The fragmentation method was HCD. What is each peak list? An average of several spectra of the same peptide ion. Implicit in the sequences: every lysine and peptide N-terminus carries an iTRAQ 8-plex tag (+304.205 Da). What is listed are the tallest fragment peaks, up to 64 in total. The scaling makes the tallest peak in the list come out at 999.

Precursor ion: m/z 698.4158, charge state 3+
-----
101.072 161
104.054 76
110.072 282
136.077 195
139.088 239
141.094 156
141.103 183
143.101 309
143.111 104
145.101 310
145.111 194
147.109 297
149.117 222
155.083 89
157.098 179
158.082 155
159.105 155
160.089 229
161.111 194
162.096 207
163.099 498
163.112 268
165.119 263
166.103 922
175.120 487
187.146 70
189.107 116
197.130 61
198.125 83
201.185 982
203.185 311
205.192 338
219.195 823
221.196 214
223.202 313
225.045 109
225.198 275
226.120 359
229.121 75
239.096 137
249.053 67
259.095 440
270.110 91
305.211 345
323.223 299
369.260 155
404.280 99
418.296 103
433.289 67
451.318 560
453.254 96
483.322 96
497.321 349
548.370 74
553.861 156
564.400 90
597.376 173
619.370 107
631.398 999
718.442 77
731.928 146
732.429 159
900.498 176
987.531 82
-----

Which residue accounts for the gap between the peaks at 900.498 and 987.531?
Delta = 87.033; match: serine (S) (residue mass 87.032).

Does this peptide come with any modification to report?
No, nothing to report.

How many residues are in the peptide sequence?
A total of 14 residues.

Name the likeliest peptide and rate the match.
KAGQLSPGDPVLFR
ID confidence: 99%

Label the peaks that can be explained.
101.072 is Imm-Q, 175.120 is y1+, 305.211 is tag ion, 369.260 is b1++, 433.289 is b3++, 497.321 is b4++, 553.861 is b5++, 597.376 is b6++, 631.398 is y5+, 731.928 is b9++, 732.429 is b9++ isotope, 900.498 is y8+, 987.531 is y9+

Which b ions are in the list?
b1, b3, b4, b5, b6 and b9.

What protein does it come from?
Intermembrane transport protein PqiB (pqiB, P43671), residues 166 to 179.